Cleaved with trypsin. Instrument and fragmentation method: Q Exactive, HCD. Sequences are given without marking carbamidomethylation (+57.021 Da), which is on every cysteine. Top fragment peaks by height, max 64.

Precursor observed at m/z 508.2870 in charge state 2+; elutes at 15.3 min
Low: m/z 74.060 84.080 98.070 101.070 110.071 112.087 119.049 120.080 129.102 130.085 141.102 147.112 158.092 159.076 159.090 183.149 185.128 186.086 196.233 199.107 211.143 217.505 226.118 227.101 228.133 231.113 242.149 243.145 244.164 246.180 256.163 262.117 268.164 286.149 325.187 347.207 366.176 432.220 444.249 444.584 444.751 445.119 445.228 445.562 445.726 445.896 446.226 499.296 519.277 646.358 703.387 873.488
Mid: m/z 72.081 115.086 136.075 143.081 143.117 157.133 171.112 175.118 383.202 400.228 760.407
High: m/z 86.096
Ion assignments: 72.081 [Imm-V] | 86.096 [Imm-L/I] | 101.070 [Imm-Q] | 112.087 [Imm-R-17] | 115.086 [a2] | 120.080 [Imm-F] | 143.081 [b2] | 143.117 [LG-28 internal] | 157.133 [AL-28 internal] | 158.092 [y1-17] | 171.112 [LG internal] | 175.118 [y1] | 185.128 [AL internal] | 226.118 [PQ internal] | 228.133 [LGG internal] | 242.149 [ALG internal] | 256.163 [b3] | 262.117 [GGF internal] | 286.149 [y2-17] | 325.187 [VPQ internal] | 383.202 [y3-17] | 400.228 [y3] | 499.296 [y4] | 646.358 [y5] | 703.387 [y6] | 760.407 [y7] | 873.488 [y8]
Shortlist: {"AALGGFVPQR": "secure, 99%"}
Mods: none
Molecular formula: C46H74N14O12
Monoisotopic mass: 1014.5611 Da
Mass error: -1.6 ppm
Cleavages seen: 7 of 9
Measured neutral mass: 1014.559 Da
Order not fixed by the main ion series: P8-Q9